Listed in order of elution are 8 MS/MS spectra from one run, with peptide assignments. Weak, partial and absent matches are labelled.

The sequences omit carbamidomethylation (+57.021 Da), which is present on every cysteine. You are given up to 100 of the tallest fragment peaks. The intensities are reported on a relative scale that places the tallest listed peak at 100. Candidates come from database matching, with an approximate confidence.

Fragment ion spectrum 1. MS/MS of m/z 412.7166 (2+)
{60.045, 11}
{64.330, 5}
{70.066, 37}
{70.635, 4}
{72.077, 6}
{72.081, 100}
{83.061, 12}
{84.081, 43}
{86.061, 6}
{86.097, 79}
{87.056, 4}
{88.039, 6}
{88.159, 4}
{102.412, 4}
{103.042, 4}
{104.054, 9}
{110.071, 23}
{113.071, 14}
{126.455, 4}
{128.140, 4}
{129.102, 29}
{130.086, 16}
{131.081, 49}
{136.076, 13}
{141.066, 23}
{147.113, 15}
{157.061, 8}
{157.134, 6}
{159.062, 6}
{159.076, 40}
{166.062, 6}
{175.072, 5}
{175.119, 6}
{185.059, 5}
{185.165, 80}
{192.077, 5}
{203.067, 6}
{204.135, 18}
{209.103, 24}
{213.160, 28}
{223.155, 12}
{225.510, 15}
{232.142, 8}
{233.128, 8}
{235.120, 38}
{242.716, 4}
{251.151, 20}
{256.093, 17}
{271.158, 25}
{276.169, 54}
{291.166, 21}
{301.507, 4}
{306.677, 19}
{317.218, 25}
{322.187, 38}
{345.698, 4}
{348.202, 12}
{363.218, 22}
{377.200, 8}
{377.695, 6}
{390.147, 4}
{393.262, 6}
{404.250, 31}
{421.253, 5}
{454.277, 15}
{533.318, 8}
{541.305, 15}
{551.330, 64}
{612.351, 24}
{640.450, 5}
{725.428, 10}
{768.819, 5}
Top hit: unknown

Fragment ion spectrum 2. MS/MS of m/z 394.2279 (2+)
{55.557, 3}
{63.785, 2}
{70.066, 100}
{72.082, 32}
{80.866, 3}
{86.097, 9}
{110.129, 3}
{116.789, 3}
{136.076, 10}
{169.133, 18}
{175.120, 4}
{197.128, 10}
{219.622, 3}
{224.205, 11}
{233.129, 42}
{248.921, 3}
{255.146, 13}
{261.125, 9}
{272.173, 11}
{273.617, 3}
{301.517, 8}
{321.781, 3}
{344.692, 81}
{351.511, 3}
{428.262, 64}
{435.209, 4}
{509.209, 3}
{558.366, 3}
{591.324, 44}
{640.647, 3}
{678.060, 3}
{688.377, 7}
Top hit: none found

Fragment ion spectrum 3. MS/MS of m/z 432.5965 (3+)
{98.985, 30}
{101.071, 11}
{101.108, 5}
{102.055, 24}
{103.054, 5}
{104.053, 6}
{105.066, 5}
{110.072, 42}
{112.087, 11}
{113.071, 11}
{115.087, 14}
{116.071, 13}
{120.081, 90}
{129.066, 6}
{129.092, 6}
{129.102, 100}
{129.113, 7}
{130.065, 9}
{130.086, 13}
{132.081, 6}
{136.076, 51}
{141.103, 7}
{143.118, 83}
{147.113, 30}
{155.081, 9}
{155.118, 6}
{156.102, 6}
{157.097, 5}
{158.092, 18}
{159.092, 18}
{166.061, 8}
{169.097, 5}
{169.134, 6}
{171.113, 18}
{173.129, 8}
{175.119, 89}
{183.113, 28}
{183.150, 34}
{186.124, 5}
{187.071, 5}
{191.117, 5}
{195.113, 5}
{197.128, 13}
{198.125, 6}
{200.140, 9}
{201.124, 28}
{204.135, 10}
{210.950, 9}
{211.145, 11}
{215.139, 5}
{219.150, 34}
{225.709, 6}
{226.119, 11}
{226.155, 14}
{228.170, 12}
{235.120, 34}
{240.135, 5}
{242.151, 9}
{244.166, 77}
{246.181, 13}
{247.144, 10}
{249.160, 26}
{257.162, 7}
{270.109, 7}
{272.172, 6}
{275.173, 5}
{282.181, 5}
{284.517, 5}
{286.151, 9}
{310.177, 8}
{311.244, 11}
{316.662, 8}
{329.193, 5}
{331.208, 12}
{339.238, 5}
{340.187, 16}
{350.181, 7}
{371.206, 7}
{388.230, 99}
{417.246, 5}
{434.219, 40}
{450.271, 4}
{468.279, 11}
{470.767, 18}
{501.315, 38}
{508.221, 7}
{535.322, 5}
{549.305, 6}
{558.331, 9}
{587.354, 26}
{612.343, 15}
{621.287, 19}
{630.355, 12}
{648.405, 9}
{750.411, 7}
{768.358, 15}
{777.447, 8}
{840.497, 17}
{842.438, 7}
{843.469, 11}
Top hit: EVVKPIEIGGVR (probable)
Calculated monoisotopic mass: 1294.7609 Da | Precursor error: +5.2 ppm
Peaks accounted for:
Imm-K	101.108
a(1)	102.055
Imm-R-NH3	112.087
Imm-R	129.113
y(1)-NH3	158.092
y(1)	175.119
a(2)	201.124
y(2)-NH3	257.162
b(3)-H2O	310.177
y(3)	331.208
int. KPI	339.238
int. PIE	340.187
y(4)-NH3	371.206
y(4)	388.230
int. KPIE	468.279
y(5)	501.315
b(5)-H2O	535.322
y(6)-H2O	612.343
y(6)	630.355
b(6)-H2O	648.405
b(7)-H2O	777.447
y(8)	840.497

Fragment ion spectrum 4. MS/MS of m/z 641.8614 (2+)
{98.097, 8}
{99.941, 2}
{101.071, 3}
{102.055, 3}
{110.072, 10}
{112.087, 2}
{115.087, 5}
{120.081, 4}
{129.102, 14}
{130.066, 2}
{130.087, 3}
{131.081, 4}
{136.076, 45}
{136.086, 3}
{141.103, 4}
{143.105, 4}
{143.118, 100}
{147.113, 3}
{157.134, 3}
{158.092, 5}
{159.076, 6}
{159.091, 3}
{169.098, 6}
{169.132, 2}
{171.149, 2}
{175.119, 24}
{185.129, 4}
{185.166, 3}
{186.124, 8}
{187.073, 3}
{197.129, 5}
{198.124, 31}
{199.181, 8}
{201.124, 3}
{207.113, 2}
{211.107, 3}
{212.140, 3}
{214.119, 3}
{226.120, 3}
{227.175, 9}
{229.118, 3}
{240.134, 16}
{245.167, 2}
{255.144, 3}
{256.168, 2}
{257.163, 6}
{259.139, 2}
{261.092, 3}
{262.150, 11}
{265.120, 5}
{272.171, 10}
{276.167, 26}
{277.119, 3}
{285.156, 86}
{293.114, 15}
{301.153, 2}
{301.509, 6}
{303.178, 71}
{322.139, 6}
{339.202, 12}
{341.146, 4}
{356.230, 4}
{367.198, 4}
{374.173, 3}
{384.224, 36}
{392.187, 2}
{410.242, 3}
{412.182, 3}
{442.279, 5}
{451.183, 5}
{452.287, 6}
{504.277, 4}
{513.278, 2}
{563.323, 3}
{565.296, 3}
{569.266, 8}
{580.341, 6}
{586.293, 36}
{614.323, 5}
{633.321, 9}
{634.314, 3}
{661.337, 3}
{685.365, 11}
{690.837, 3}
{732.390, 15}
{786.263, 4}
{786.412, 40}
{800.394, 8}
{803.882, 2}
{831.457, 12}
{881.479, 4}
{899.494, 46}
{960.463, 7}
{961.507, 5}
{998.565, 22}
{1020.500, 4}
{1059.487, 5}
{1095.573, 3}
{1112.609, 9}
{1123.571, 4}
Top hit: no confident match

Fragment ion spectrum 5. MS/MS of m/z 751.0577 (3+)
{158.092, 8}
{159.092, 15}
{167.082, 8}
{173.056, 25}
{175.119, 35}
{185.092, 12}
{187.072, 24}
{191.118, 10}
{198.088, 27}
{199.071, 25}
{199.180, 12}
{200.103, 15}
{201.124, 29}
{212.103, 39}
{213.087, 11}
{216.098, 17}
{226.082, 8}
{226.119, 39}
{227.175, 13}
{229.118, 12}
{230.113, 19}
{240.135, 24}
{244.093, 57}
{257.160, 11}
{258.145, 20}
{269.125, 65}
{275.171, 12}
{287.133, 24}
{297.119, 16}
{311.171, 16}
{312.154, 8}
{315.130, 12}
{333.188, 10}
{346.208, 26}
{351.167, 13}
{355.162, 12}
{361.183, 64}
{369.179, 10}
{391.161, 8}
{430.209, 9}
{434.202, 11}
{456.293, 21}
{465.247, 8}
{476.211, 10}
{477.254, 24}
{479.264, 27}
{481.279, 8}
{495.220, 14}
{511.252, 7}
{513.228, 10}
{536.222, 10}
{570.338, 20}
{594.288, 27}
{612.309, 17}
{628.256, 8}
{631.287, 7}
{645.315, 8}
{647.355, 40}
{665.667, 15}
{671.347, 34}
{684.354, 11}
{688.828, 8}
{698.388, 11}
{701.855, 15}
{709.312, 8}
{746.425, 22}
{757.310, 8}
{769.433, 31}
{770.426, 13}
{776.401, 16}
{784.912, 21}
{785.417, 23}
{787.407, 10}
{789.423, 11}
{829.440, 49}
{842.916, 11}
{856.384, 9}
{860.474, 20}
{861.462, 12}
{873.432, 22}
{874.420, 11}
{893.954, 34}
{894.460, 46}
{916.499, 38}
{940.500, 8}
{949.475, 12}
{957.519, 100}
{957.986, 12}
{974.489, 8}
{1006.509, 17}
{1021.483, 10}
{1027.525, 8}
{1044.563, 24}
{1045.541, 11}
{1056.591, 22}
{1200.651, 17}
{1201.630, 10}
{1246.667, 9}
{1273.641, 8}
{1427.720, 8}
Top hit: no confident match

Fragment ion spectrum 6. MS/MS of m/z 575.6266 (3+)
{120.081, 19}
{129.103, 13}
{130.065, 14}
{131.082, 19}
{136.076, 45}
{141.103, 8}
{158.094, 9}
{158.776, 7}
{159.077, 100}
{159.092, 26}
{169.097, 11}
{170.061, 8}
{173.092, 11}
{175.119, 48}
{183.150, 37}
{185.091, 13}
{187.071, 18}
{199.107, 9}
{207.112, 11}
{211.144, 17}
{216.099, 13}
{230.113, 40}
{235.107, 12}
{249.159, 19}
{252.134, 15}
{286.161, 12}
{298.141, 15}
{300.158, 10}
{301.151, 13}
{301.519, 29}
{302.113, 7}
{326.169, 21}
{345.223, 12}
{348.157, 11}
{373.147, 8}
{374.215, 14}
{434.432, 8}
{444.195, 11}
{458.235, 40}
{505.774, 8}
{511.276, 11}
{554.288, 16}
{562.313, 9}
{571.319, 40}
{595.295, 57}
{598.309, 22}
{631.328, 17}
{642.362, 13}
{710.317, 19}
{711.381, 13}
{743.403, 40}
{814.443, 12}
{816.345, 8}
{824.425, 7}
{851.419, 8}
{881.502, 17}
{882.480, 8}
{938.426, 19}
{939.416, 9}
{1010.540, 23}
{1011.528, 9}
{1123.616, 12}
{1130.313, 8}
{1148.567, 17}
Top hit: DAENTAIEGLISHAQR (probable)
Calculated monoisotopic mass: 1723.8489 Da | Precursor error: +5.2 ppm
Peaks accounted for:
y(1)-NH3	158.094
a(2)	159.077
y(1)	175.119
b(2)	187.071
int. IEG	300.158
y(3)	374.215
y(9) 2+	505.774
y(4)	511.276
y(10) 2+	562.313
y(5)	598.309
y(6)	711.381
y(8)	881.502
y(9)	1010.540
y(10)	1123.616
Looks chimeric with: TGAAYLPLDLDHPADR, charge 3, m/z 575.62; its peaks: b(3) 230.113, b(4) 301.151, y(4) 458.235, y(5) 595.295, y(6) 710.317, y(8) 938.426, y(10) 1148.567

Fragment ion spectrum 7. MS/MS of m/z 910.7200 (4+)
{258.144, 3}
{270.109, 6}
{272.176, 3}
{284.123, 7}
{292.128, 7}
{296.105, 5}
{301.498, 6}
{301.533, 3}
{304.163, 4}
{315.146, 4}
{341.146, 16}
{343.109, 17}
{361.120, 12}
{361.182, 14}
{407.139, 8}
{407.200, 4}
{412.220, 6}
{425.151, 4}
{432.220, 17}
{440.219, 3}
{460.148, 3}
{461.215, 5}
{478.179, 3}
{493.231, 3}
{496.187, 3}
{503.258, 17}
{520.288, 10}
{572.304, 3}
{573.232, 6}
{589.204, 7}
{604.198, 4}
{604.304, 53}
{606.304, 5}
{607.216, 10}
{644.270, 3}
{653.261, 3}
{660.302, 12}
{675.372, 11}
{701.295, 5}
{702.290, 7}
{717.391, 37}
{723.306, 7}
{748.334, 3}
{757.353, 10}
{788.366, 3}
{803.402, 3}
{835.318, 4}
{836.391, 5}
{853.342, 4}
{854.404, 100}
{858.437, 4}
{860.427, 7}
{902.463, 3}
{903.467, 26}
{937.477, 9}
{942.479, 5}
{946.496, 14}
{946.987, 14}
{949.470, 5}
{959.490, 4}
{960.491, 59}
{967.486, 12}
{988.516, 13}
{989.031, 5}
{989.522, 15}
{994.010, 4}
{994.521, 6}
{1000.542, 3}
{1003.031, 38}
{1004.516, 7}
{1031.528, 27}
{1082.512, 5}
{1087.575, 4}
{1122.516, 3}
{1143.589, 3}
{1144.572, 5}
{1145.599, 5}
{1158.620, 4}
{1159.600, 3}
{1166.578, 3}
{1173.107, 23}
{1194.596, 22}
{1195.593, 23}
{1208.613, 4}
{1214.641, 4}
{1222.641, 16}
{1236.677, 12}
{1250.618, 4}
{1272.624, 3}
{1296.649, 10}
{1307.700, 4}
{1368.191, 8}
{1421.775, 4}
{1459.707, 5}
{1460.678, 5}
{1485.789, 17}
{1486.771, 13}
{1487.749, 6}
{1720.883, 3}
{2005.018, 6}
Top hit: no reliable match
Part of the spectrum fits: EACYTLDLPPHEFDL, charge 2, m/z 910.42; its peaks: b(3) 361.120, y(5) 660.302, y(6) 757.353, b(7) 853.342, y(7) 854.404, y(8) 967.486, y(9) 1082.512, y(10) 1195.593, y(11) 1296.649, y(12) 1459.707

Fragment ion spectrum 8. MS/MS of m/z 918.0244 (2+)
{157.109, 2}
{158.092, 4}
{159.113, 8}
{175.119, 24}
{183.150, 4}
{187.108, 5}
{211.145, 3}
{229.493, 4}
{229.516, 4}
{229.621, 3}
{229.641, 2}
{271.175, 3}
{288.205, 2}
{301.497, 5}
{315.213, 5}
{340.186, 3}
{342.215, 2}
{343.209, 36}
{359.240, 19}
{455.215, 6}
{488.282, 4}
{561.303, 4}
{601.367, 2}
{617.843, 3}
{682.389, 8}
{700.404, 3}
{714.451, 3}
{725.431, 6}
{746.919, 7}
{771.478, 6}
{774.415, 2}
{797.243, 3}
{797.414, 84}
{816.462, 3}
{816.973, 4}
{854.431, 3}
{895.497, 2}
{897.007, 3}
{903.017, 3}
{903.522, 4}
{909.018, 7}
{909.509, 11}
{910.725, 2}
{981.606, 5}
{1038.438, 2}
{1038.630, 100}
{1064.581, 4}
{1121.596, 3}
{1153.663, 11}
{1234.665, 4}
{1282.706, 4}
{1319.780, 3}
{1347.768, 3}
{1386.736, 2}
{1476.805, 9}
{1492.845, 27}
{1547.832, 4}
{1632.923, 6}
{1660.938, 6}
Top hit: unassigned

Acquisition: This sample is of Streptomyces peucetius subsp. caesius origin. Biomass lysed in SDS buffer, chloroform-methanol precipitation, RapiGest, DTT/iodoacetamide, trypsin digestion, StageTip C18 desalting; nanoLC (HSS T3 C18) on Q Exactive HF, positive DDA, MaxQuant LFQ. Enzyme used for proteolysis: trypsin. Recorded with HCD fragmentation (instrument: Q Exactive HF).